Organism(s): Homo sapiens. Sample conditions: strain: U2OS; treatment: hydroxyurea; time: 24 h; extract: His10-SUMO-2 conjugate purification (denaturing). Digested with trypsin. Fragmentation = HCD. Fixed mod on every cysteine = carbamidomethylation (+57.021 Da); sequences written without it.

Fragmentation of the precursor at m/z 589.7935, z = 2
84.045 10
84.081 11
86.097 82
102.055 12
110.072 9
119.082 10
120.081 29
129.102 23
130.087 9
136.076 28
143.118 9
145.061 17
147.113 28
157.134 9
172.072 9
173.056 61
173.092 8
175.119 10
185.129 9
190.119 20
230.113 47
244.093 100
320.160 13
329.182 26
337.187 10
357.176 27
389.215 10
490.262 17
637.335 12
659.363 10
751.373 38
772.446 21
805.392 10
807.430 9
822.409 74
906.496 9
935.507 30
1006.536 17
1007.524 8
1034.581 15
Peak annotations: 147.113 is y1; 389.215 is y3; 490.262 is y4; 637.335 is y5; 751.373 is y6; 822.409 is y7; 1006.536 is y9; 173.056 is b1; 244.093 is b2; 357.176 is b3; 129.102 is y1-H2O; 130.087 is y1-NH3; 805.392 is y7-NH3; 145.061 is a1; 329.182 is a3; 157.134 is internal AI-CO; 185.129 is internal AI; 84.045 is immonium E-H2O; 84.081 is immonium K-NH3; 86.097 is immonium L/I; 102.055 is immonium E; 120.081 is immonium F
Sequence: [Carbamyl]-EAIANFTNQK (99%)
Calculated monoisotopic mass: 1177.5728 Da
Precursor mass error: -0.3 ppm
Share of listed intensity explained: 70%
Bonds covered: 8 of 9
Neutral mass: 1177.572 Da
Residues the ladder does not order: N8-Q9